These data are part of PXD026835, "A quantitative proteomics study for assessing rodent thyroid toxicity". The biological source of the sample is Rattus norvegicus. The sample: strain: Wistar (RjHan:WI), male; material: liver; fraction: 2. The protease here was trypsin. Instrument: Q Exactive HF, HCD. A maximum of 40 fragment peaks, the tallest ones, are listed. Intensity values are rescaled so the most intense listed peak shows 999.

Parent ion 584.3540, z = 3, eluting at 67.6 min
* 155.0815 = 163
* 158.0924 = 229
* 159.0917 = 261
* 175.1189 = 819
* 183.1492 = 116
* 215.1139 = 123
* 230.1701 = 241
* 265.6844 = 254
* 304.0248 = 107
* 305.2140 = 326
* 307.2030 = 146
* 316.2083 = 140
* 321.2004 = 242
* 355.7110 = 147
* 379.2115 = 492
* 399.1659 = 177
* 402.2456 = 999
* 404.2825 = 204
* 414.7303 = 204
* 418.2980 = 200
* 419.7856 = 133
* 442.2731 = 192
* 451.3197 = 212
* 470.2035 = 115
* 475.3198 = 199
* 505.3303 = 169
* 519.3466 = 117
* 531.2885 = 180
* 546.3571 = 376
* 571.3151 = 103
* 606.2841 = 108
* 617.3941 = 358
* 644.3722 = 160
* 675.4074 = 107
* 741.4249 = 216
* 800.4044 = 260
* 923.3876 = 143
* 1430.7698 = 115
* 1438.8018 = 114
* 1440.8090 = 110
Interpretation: [+304.2071]-TK[+304.2071]LPWDAVGR (prob. 0.90)
Bond coverage: 4 of 9
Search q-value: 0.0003
From protein: Hydroxymethylglutaryl-CoA synthase, mitochondrial (Hmgcs2, P22791)
Residues: 117-126
Protein's organism: Rattus norvegicus
Stretches of unproven order: T1-K2, P4-D6, A7-G9
Assignments:
158.0924: y1-NH3
159.0917: immonium W
175.1189: y1
215.1139: y2-NH3
305.2140: whole tag
399.1659: internal PWD
402.2456: y4
419.7856: b2 2+
470.2035: internal PWDA
675.4074: b6 2+
800.4044: y7